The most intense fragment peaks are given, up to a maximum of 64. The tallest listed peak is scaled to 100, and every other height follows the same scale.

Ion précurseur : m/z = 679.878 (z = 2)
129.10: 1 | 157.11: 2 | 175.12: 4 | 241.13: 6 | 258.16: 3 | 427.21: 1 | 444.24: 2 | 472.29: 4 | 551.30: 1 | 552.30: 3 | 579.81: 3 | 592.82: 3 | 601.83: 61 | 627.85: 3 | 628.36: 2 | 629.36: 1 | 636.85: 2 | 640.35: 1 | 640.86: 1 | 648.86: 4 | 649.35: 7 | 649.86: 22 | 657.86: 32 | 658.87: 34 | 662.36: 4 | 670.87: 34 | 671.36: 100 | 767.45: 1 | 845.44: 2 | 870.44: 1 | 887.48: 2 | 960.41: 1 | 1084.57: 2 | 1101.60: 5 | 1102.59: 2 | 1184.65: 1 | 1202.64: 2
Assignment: TRWMGVRPTVR
Confidence: 0.99
Mods: none; Monoisotopic mass: 1357.7401 Da; Bonds covered: 5 of 10; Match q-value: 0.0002; Precursor neutral mass: 1357.741 Da
Explained peaks: y1+ (175.12), y4+ (472.29), y9+ (1101.60), y9++ (551.30), y10++ (629.36), b2+ (258.16), b3+ (444.24), b7+ (887.48), b10+ (1184.65), b10++ (592.82), y1-H2O+ (157.11), y7-NH3+ (767.45), y9-NH3+ (1084.57), b2-NH3+ (241.13), b3-NH3+ (427.21), b7-NH3+ (870.44), prec-H2O++ (670.87), prec-NH3++ (671.36)

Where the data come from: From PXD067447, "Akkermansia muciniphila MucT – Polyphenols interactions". Derived from Akkermansia muciniphila ATCC BAA-835. Proteins were proteolysed with trypsin. Recorded with HCD fragmentation (instrument: Orbitrap Exploris 480).